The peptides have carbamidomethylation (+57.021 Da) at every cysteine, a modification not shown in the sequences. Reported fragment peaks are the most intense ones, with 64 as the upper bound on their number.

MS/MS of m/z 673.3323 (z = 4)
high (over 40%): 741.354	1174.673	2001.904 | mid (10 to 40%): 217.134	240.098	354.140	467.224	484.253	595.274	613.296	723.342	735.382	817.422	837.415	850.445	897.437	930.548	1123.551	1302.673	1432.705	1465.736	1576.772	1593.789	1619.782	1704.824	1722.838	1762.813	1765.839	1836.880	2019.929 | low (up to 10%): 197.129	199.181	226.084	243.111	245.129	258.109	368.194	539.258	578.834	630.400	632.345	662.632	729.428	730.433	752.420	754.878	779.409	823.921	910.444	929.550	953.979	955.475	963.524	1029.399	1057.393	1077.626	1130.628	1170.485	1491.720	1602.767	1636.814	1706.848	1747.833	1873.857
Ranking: unidentified
Precursor neutral mass: 2689.300 Da

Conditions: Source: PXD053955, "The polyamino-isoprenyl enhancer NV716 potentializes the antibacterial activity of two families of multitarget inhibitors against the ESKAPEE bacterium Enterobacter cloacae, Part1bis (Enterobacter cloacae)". This one is from Enterobacter cloacae. Cleavage enzyme: trypsin. Acquisition was done on Q Exactive Plus. Multiply charged fragments may be listed at their singly charged m/z, since the data were charge-deconvoluted.